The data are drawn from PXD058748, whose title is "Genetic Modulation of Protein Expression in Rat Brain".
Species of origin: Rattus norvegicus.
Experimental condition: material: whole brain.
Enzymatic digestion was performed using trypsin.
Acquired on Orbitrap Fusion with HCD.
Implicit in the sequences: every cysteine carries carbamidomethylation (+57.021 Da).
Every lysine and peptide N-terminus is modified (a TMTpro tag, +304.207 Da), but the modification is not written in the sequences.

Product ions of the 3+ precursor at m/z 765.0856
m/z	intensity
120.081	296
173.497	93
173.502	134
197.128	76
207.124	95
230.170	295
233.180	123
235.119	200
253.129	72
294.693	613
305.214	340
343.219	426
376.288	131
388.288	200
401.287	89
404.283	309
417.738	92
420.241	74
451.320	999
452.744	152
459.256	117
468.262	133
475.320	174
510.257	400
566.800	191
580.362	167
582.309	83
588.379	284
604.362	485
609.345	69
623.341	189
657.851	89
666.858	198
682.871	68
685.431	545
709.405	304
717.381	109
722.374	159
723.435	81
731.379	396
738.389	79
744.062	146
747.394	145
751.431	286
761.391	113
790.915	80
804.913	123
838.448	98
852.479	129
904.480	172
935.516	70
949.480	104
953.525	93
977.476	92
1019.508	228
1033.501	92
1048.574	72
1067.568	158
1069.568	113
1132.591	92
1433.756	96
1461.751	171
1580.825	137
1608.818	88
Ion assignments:
451.320	y1 +K
588.379	y2 +H
294.693	y2²⁺
685.431	y3 +P
343.219	y3²⁺
1048.574	y6 +SEF
420.241	b1 +D
904.480	b5
452.744	b5²⁺
1019.508	b6 +D
510.257	b6²⁺
1132.591	b7 +L
566.800	b7²⁺
623.341	b8²⁺ +I
666.858	b9²⁺ +S
1461.751	b10 +E
731.379	b10²⁺
1608.818	b11 +F
804.913	b11²⁺
657.851	b9-H2O²⁺
722.374	b10-H2O²⁺
1433.756	a10
1580.825	a11
207.124	internal PH-CO
235.119	internal PH
120.081	immonium F
305.214	tag ion
Best match: DRVNDDLISEFPHK (prob. 0.99)
Modified residues: only the fixed ones | Formula: C89[13C]14H163N23[15N]4O31 | Calculated mass: 2292.2359 Da | Precursor mass error: -0.4 ppm | Share of listed intensity explained: 57% | Backbone bonds with an ion: 10 of 13 | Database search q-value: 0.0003